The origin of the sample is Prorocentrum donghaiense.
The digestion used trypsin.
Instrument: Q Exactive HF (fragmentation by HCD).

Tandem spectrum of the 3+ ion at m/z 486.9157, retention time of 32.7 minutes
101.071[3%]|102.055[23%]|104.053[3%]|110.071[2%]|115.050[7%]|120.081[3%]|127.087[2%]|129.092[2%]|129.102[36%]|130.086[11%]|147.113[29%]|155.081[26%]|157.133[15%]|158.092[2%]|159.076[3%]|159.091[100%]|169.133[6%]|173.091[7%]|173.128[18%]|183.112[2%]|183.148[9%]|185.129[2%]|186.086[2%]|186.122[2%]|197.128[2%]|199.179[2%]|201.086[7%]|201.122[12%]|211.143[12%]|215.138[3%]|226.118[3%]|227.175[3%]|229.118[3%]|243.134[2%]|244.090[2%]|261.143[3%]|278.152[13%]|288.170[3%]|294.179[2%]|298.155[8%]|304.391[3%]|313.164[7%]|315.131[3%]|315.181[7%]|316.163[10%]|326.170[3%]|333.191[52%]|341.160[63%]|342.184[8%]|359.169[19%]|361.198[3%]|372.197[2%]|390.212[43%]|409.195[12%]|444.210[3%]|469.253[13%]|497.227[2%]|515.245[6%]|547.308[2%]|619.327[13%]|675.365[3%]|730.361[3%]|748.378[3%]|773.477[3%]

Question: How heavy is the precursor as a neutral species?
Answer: Neutral mass = 3 × (m/z − 1.00728) = 1457.725 Da.

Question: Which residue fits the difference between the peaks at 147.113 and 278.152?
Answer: A residue mass of 131.040, that of methionine (M), matches the observed gap of 131.039.

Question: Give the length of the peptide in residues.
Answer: 13 residues long.

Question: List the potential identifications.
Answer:
* TVQDAPVEPIMMK (near certain, 99%)

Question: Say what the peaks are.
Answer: 147.113 -> y1, 278.152 -> y2, 409.195 -> y3, 619.327 -> y5, 748.378 -> y6, 201.122 -> b2, 444.210 -> b4, 515.245 -> b5, 129.102 -> y1-H2O, 130.086 -> y1-NH3, 730.361 -> y6-H2O, 183.112 -> b2-H2O, 497.227 -> b5-H2O, 173.128 -> a2, 101.071 -> immonium Q, 102.055 -> immonium E, 104.053 -> immonium M

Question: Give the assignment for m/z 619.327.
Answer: The peak at m/z 619.327 belongs to y5, i.e. the last 5 residues (PIMMK), charge 1+.

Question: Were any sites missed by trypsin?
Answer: No missed cleavages.

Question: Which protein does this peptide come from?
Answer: Peptidyl-prolyl cis-trans isomerase (PCOR1329_LOCUS2838, A0ABN9PGT9, Prorocentrum cordatum), residues 194 to 206.